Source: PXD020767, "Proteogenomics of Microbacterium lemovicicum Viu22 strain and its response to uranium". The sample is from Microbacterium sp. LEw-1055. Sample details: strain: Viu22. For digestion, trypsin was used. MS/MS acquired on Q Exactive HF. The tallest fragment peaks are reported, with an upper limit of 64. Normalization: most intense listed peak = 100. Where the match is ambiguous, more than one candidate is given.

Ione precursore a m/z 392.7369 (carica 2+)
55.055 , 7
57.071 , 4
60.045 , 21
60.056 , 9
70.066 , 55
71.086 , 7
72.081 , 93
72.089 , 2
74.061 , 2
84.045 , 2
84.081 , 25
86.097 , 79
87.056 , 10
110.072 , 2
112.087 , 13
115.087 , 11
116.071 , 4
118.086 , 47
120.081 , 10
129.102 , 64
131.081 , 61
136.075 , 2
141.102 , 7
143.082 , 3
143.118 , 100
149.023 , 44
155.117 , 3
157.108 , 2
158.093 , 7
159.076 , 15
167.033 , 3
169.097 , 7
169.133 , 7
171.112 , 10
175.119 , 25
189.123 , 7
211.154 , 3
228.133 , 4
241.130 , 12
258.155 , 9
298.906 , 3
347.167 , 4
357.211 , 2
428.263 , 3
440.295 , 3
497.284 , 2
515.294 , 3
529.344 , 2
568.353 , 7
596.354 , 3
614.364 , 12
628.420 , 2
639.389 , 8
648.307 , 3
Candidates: {"GLTRPAAV": "95%"}
Modified residues: none | Elemental formula: C34H61N11O10 | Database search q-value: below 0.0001 | Precursor neutral mass: 783.459 Da | Residues whose order the peaks leave open: G1-L2, T3-R4, P5-A6
Annotation: y1 118.086 | y2 189.123 | y4 357.211 | y6 614.364 | b2 171.112 | b4 428.263 | b6 596.354 | a2 143.118 | a6 568.353 | internal AA-CO 115.087 | internal PA-CO 141.102 | internal AA 143.082 | internal PA 169.097 | internal TR 258.155 | imm. P 70.066 | imm. V 72.081 | imm. T 74.061 | imm. L/I 86.097 | imm. R-NH3 112.087